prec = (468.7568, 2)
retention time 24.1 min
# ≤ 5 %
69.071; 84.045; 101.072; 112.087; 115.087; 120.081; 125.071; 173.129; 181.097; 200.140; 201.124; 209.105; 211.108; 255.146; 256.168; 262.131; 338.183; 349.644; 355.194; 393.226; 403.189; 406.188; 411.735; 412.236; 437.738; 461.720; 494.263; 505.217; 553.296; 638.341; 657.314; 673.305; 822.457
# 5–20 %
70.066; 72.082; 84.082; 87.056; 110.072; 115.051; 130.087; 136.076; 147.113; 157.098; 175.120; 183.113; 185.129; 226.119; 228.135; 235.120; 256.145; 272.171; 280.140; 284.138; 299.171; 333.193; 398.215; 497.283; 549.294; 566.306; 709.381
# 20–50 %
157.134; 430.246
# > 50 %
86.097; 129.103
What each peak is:
70.066	Imm-P
84.082	Imm-K-17
86.097	Imm-L/I
87.056	a1
110.072	Imm-H
115.051	b1
129.103	y1-18
130.087	y1-17
147.113	y1
157.134	internal LA-28
185.129	internal LA
200.140	a2
209.105	internal AH
228.135	b2
235.120	internal HP
256.145	internal PW-28
256.168	internal LAA
280.140	internal AAH
284.138	internal PW
299.171	b3
333.193	y2
355.194	y6(2+)
393.226	internal LAAH
411.735	y7(2+)
412.236	y3-18
430.246	y3
549.294	y4-18
638.341	y5
709.381	y6
822.457	y7
Top hit: [Carbamyl]-ALAAHPWK
Certainty: firm
Calculated monoisotopic mass: 935.4977 Da; Error: +1.4 ppm; Share of listed intensity explained: 73%; Cleavages seen: 6 of 7; Protein match: Mitochondrial inner membrane protein Mpv17 (MPV17, P39210); Location: 10-17; Taxon: Homo sapiens

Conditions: Sample species: Homo sapiens. Sample details: material: lung tissue; clinical group: lung squamous cell carcinoma tumor; method: label-free LC-MS/MS, Q Exactive, basic reversed-phase fractionation; fraction: bRPLC fraction 06. Protein cleavage by trypsin. Fragmentation technique: HCD.